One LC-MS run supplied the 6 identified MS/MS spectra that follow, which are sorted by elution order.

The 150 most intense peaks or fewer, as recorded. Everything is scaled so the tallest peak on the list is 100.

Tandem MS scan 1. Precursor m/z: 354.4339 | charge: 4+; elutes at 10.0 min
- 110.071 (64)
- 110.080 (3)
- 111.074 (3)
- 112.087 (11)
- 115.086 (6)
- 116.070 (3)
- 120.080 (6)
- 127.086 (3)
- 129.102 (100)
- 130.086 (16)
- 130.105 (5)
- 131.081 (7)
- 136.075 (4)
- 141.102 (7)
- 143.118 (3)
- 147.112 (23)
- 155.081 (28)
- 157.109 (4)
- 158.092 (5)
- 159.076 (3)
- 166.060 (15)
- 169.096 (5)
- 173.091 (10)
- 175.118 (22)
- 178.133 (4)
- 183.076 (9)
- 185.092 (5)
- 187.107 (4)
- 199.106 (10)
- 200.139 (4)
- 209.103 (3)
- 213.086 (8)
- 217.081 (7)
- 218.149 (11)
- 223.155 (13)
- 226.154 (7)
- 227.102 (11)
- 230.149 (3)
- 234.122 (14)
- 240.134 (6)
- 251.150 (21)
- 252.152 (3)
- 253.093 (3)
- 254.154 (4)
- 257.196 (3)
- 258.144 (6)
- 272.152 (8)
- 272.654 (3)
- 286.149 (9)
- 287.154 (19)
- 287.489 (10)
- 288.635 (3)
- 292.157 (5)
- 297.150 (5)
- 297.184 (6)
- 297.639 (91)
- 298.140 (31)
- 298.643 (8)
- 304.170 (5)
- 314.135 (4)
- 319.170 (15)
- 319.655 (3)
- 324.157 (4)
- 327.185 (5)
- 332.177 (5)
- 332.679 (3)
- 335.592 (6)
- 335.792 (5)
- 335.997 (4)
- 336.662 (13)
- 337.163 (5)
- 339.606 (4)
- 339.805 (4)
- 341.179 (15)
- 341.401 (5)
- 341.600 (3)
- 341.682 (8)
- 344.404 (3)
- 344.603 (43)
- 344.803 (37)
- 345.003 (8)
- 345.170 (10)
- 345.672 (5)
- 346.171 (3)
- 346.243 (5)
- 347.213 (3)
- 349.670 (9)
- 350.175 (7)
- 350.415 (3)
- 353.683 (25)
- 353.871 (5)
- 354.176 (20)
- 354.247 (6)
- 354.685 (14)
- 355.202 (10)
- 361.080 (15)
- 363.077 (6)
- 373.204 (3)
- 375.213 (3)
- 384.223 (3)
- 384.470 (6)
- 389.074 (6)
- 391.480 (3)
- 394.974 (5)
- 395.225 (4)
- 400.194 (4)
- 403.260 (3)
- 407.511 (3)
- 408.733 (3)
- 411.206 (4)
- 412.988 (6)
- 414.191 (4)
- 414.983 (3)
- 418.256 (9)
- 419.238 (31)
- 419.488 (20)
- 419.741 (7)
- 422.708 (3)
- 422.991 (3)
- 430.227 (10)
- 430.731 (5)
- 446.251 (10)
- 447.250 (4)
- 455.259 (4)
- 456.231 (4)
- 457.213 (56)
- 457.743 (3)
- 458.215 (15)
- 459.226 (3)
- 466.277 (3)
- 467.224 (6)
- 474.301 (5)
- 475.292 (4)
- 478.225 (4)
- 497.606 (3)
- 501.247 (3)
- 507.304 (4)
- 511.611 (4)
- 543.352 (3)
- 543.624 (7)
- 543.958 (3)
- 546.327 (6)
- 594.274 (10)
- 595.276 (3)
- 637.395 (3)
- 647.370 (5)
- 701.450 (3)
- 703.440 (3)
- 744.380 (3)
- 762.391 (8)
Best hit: RFAAHDEQNKAK
Match confidence: 0.99
Formula: C60H95N21O19
Bond coverage: 9 of 11
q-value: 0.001
Order not shown by the fragments: R1-A3
Peak labels: y1-H2O (129.102), immonium H (110.071), y1 (147.112), y1-NH3 (130.086), immonium R-NH3 (112.087), y2 (218.149), b4 (446.251), b6²⁺ (349.670), a4 (418.256), b6²⁺ iso1 (350.175), immonium F (120.080), b5²⁺ (292.157), y1-H2O iso1 (130.105), y3 (346.243), y2-H2O (200.139), b4 iso1 (447.250), b8²⁺ (478.225), b7²⁺ (414.191), b3 (375.213), immonium H iso1 (111.074), a3 (347.213)

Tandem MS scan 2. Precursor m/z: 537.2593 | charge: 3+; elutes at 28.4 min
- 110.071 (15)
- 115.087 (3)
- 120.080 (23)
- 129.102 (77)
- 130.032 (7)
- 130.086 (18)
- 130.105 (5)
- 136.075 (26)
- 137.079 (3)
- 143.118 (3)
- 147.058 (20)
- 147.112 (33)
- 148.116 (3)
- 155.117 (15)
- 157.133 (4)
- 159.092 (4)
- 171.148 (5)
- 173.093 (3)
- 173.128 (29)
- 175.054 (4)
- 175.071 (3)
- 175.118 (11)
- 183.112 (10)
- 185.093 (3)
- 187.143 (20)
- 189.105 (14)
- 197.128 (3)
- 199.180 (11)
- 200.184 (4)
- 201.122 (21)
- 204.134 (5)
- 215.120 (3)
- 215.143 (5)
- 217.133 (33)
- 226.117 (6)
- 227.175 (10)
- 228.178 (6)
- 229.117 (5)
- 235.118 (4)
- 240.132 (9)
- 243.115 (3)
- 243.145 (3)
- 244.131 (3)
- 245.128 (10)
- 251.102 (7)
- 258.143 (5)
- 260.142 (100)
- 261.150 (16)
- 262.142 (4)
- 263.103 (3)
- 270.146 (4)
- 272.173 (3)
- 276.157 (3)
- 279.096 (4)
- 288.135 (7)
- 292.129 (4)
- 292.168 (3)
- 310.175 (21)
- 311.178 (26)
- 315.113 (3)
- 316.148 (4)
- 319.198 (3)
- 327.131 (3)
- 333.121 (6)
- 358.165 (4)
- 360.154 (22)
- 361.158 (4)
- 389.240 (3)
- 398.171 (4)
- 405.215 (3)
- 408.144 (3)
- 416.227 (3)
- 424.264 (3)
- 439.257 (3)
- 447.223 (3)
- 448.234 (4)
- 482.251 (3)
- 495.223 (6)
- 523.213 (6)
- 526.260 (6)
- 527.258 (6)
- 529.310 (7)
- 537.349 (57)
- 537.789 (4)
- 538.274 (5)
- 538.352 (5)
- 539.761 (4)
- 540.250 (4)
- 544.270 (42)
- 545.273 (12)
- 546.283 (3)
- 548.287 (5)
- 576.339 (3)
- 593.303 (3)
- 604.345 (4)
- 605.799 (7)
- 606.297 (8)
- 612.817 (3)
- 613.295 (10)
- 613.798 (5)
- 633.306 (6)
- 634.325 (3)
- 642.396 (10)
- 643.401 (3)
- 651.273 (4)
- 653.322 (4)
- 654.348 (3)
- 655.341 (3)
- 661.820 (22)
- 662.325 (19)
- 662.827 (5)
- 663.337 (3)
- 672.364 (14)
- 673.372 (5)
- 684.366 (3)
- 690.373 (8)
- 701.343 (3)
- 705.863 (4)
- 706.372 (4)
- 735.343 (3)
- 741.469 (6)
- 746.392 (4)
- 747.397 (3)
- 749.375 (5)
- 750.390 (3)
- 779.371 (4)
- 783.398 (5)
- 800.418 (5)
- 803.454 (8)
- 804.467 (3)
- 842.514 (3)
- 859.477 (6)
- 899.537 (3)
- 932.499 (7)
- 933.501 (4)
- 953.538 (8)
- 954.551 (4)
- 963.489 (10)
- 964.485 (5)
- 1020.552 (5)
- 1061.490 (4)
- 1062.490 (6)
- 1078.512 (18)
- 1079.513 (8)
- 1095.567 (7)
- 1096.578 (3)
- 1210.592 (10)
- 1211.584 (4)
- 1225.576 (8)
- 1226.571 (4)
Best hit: C[+71.0371]IPFDYQKPGENK
Match confidence: 0.90
Peak labels: a2 (260.142), y1-H2O (129.102), y5 (544.270), y1 (147.112), immonium Y (136.075), immonium F (120.080), internal PFD (360.154), y11²⁺ (661.820), a1 (147.058), y11²⁺ iso1 (662.325), y1-NH3 (130.086), y9 (1078.512), y2 (261.150), y6 (672.364), y5 iso1 (545.273), y8 (963.489), y10²⁺ (613.295), y9 iso1 (1079.513), y10 (1225.576), b2 (288.135), y5-H2O (526.260), y9-NH3 iso1 (1062.490), internal PFDY (523.213), y7-NH3 (783.398), y10²⁺ iso1 (613.798), y1-H2O iso1 (130.105), y6 iso1 (673.372), y8 iso1 (964.485), y7 (800.418), y11²⁺ iso2 (662.827), y9-NH3 (1061.490), y10 iso1 (1226.571), y9²⁺ (539.761), internal PFDYQ (651.273), internal PFDYQK (779.371), internal PFD iso1 (361.158), y4 (447.223), y6-H2O (654.348), immonium Y iso1 (137.079), y8²⁺ (482.251), y2-NH3 (244.131), y2-H2O (243.145), y1 iso1 (148.116), y6-NH3 (655.341)
Probable second peptide in the scan: LSSIDYELNKETAK, 3+, precursor 537.61. Ions: b2 (201.122), y3 (319.198), y6 (690.373), y7 (803.454), y8 (932.499), y9 (1095.567), y10 (1210.592)

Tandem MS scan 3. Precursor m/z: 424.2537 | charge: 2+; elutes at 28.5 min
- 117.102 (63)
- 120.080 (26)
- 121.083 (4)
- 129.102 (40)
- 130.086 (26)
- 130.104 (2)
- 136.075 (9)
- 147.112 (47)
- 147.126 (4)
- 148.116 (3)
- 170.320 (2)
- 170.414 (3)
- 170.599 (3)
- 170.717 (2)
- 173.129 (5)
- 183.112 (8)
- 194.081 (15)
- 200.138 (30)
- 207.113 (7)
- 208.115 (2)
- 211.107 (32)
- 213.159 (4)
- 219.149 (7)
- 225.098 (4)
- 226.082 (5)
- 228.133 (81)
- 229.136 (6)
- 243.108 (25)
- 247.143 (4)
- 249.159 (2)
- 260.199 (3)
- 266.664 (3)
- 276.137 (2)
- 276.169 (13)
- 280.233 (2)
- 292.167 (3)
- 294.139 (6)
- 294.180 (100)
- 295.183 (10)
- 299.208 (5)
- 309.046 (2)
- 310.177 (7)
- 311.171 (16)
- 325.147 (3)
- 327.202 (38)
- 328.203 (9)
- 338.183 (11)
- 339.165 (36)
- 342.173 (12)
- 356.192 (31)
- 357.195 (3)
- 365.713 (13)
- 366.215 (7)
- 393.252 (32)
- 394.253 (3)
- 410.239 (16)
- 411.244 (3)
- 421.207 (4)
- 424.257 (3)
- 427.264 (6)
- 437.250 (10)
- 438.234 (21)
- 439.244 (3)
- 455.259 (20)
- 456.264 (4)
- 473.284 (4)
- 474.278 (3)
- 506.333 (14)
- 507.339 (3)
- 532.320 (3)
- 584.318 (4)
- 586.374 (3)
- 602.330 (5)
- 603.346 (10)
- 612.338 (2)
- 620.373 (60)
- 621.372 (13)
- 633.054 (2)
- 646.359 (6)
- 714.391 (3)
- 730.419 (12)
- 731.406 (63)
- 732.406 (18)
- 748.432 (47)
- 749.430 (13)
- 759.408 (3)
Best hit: VQNLVFK
Match confidence: 0.99
Formula: C40H66N10O10
Bond coverage: 6 of 6
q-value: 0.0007
Order not shown by the fragments: none
Peak labels: y2 (294.180), b2 (228.133), y6-NH3 (731.406), y5 (620.373), y6 (748.432), y1 (147.112), y1-H2O (129.102), internal NLV (327.202), b2-NH3 (211.107), y3 (393.252), internal QNL (356.192), a2 (200.138), immonium F (120.080), y1-NH3 (130.086), internal QN (243.108), b4-NH3 (438.234), b4 (455.259), y6-NH3 iso1 (732.406), y4 (506.333), y5 iso1 (621.372), y6 iso1 (749.430), y2-H2O (276.169), b3 (342.173), b4-H2O (437.250), y5-NH3 (603.346), y2 iso1 (295.183), internal NLV iso1 (328.203), internal VF-CO (219.149), a4 (427.264), b2 iso1 (229.136), b4 iso1 (456.264), internal LV (213.159), immonium F iso1 (121.083), internal VF (247.143), y1 iso1 (148.116), y4 iso1 (507.339), y3 iso1 (394.253), internal QNL iso1 (357.195), b3-NH3 (325.147), y1-H2O iso1 (130.104)

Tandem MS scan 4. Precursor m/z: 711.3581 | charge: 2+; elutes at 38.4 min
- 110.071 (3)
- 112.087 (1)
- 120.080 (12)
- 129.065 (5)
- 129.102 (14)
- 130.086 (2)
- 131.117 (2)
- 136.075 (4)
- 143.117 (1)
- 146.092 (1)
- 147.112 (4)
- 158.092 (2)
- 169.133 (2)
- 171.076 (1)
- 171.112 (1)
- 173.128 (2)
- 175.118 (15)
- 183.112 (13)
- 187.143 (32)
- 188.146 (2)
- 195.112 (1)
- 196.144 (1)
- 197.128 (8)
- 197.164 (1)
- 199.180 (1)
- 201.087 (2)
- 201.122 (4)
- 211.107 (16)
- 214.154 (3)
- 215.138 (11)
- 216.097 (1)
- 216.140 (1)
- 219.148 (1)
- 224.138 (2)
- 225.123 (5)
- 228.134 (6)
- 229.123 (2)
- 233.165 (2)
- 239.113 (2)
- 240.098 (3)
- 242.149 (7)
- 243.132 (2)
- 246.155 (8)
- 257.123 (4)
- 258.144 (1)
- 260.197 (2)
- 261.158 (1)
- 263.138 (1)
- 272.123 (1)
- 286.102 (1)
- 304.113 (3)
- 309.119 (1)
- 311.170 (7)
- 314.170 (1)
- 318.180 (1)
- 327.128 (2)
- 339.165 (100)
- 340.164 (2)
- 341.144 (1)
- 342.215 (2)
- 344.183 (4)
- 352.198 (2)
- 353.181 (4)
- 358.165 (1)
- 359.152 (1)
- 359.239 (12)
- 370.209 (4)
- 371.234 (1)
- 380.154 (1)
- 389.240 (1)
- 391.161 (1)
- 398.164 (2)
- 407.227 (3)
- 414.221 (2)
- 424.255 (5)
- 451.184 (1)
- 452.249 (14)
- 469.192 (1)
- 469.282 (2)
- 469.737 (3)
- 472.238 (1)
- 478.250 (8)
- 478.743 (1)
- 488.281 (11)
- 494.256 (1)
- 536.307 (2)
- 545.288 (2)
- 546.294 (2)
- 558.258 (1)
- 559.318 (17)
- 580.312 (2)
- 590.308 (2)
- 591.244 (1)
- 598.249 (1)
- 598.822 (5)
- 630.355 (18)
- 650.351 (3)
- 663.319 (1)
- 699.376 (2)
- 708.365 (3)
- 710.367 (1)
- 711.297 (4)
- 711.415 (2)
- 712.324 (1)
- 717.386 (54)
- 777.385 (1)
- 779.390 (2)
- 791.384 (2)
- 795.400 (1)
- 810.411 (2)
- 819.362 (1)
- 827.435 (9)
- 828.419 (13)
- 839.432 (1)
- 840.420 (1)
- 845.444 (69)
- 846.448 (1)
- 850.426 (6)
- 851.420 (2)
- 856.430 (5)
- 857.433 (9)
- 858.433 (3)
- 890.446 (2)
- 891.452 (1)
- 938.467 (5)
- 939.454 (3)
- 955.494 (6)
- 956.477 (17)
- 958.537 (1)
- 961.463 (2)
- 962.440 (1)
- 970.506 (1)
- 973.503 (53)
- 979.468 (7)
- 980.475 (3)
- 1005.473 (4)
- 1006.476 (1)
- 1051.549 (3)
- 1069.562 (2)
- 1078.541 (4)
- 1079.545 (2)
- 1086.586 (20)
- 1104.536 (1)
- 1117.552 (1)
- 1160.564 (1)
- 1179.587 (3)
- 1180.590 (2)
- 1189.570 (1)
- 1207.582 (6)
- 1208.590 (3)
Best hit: TIEVEAENFELK
Match confidence: 0.90
Formula: C63H100N14O23
Bond coverage: 10 of 11
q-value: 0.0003
Order not shown by the fragments: T1-I2
Peak labels: a2 (187.143), y1-H2O (129.102), immonium F (120.080), b2 (215.138), b2-H2O (197.128), y8 (979.468), y10 (1207.582), y7 (850.426), b3 (344.183), y9 (1078.541), y1 (147.112), y10 iso1 (1208.590), y5 (650.351), y8 iso1 (980.475), y6 (779.390), y1-NH3 (130.086), y4 (536.307), y9 iso1 (1079.545), a2 iso1 (188.146), y2 (260.197), y8-H2O (961.463), y10-H2O (1189.570), y3-H2O (371.234), b2 iso1 (216.140), y8-NH3 (962.440), y3 (389.240)

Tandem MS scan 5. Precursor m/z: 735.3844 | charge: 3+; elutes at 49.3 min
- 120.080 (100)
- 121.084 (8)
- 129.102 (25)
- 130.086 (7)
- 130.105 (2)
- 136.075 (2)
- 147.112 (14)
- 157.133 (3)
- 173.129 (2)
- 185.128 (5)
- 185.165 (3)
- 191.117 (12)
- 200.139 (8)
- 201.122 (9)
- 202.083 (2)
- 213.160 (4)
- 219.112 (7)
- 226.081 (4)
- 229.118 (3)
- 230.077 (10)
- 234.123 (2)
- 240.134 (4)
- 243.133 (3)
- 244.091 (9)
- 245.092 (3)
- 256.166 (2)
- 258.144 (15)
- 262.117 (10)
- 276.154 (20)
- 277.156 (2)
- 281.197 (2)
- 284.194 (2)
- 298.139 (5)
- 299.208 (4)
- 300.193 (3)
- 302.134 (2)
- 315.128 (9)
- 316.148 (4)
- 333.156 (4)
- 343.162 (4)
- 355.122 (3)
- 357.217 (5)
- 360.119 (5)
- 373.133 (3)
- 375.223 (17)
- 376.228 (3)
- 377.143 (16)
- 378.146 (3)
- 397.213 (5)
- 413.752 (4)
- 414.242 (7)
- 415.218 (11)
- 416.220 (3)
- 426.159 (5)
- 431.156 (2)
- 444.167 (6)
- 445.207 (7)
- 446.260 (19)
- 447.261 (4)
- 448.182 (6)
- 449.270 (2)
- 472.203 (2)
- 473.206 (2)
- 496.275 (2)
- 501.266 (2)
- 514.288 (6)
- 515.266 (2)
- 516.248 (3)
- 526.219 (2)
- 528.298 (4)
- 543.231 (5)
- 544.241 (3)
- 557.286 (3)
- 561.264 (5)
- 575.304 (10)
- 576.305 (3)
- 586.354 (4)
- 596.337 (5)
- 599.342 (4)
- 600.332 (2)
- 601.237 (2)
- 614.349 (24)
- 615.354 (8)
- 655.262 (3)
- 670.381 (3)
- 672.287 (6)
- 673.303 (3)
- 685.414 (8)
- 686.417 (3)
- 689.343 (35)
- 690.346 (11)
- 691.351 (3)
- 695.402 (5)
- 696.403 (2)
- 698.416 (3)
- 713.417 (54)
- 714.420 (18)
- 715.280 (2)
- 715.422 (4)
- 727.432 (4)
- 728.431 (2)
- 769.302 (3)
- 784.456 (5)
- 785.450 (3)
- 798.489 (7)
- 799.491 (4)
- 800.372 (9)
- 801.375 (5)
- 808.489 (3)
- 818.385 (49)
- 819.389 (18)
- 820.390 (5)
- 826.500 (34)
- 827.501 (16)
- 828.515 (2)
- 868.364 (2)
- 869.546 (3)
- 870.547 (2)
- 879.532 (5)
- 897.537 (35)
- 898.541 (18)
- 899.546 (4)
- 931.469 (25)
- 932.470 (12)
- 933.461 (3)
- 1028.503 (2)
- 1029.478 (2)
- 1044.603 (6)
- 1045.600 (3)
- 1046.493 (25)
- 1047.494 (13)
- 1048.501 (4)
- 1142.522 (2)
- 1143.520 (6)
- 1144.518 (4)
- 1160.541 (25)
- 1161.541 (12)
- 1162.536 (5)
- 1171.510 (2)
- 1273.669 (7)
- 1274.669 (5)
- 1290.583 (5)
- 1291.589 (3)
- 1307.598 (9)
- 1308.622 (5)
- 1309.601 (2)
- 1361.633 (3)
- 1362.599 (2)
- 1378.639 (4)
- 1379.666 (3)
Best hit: AKVDSLVLAFNDLENEAVEK
Match confidence: 0.99
Formula: C97H158N24O34
Bond coverage: 17 of 19
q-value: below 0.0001
Order not shown by the fragments: A1-K2, D4-S5
Peak labels: immonium F (120.080), b7 (713.417), y7 (818.385), y6 (689.343), b9 (897.537), b8 (826.500), y9 (1046.493), y1-H2O (129.102), y8 (931.469), y10 (1160.541), b6 (614.349), y2 (276.154), y4 (446.260), b9 iso1 (898.541), y7 iso1 (819.389), b7 iso1 (714.420), y3 (375.223), b8 iso1 (827.501), internal FND (377.143), y2-H2O (258.144), y1 (147.112), y9 iso1 (1047.494), y10 iso1 (1161.541), y8 iso1 (932.470), internal AF-CO (191.117), internal VDSL (415.218), y6 iso1 (690.346), internal ND (230.077), internal FN (262.117), y5 (575.304), internal NEA (315.128), y11 (1307.598), internal SL (201.122), y7-H2O (800.372), internal EN (244.091), immonium F iso1 (121.084), b2 (200.139), b6 iso1 (615.354), b12 (1273.669), y1-NH3 (130.086), internal AF (219.112), b10-NH3²⁺ (514.288), internal AFND (448.182), y10-NH3 (1143.520), internal ENEA (444.167), b10 (1044.603), b7-H2O (695.402), y11-NH3 (1290.583), internal DSL-H2O (298.139), y10 iso2 (1162.536), b6-H2O (596.337), internal LA (185.128), b12 iso1 (1274.669), y7-H2O iso1 (801.375), b7²⁺ (357.217), y7 iso2 (820.390), b9-H2O (879.532), y4 iso1 (447.261), b7 iso2 (715.422), internal DSL (316.148), internal LV (213.160), y10-NH3 iso1 (1144.518), internal NDL (343.162), y9 iso2 (1048.501), b9 iso2 (899.546), b3 (299.208), b8²⁺ (413.752), y12 (1378.639), a6 (586.354), internal EN-H2O (226.081), internal AFN (333.156), y5-H2O (557.286), internal FND iso1 (378.146), y3 iso1 (376.228), internal DL (229.118), internal ENE-H2O (355.122), y11-NH3 iso1 (1291.589), a9 (869.546), y12-NH3 (1361.633), y5 iso1 (576.305), internal EN iso1 (245.092), b8-H2O (808.489), internal ENE (373.133), b10 iso1 (1045.600), internal LA-CO (157.133), internal SLV (300.193), internal LV-CO (185.165), y6 iso2 (691.351), internal VDSL iso1 (416.220), internal LE (243.133), y9-NH3 (1029.478), b3-H2O (281.197), internal VDS (302.134), y10-H2O (1142.522), a9 iso1 (870.547), internal ND-CO (202.083), b7-H2O iso1 (696.403), internal VLA (284.194), b9²⁺ (449.270), y1-H2O iso1 (130.105), y2 iso1 (277.156), b5 (501.266), internal NDLE (472.203), internal FN-CO (234.123), internal SL-CO (173.129)

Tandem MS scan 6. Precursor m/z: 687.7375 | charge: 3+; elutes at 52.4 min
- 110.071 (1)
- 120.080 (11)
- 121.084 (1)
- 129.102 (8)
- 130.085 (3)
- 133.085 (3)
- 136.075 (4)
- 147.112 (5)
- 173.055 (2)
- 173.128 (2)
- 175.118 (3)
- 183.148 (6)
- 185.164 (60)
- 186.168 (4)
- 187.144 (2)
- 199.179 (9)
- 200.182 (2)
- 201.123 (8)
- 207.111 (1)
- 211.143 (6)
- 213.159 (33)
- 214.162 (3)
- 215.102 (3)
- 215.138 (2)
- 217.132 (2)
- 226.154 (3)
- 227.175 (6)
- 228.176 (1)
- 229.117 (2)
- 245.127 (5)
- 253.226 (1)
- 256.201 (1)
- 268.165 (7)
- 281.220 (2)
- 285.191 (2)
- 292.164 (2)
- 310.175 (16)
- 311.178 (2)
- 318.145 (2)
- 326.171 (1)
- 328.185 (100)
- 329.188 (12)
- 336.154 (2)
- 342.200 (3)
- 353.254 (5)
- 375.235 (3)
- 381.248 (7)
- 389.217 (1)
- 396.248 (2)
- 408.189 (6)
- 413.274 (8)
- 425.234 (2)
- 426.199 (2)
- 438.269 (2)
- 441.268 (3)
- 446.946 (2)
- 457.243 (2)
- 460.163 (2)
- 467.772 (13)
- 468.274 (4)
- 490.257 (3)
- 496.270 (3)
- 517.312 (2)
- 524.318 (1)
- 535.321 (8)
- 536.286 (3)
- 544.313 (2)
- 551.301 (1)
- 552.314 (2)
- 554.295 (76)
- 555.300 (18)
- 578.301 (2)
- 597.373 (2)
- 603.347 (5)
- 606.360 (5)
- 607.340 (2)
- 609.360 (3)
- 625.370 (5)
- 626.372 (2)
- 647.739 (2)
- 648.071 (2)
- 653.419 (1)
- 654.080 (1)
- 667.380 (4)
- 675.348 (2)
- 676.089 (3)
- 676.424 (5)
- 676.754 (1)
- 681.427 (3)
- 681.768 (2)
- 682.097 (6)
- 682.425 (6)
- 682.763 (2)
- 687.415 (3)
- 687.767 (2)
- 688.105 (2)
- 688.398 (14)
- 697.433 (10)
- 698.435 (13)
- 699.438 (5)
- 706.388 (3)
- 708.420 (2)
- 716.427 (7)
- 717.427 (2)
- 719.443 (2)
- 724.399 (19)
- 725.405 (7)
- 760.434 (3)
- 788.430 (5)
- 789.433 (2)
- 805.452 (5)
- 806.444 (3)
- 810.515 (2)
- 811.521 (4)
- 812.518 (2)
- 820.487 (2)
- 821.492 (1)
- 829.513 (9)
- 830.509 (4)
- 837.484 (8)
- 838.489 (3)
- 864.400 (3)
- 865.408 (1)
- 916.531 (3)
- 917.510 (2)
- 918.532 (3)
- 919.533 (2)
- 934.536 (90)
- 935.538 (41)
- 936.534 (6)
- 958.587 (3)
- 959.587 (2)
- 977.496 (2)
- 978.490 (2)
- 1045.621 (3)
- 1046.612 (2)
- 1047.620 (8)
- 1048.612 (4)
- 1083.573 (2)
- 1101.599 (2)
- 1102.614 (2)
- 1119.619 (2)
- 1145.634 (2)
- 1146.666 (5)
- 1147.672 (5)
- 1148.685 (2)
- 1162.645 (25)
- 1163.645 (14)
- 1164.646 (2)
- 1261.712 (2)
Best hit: IIDGHAVVLNSIIILDTVR
Match confidence: 0.90
Formula: C93H161N25O27
Bond coverage: 13 of 18
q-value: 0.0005
Order not shown by the fragments: G4-H5, A6-V7, N10-S11, T17-V18
Peak labels: a2 (199.179), y7 (829.513), y6 (716.427), b2 (227.175), y5 (603.347), b8 (805.452), y7 iso1 (830.509), b5 (536.286), y1 (175.118), b7 (706.388), y3 (375.235), y4 (490.257), b3 (342.200), b9 (918.532), b11-H2O (1101.599), y6 iso1 (717.427), b11 (1119.619), y13-NH3²⁺ (719.443), a2 iso1 (200.182), b9 iso1 (919.533), b11-H2O²⁺ (551.301), b2 iso1 (228.176), immonium H (110.071)
Probable second peptide in the scan: LVDLPLGLPFYK, 2+, precursor 687.90. Ions: y1 (147.112), b2 (213.159), y2 (310.175), b3 (328.185), b4 (441.268), y3 (457.243), y4 (554.295), y5 (667.380), y6 (724.399), y7 (837.484), y8 (934.536), y9 (1047.620), y10 (1162.645), y11 (1261.712)

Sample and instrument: The protease used was trypsin. Note that the data were acquired on Orbitrap Exploris 480 with HCD fragmentation.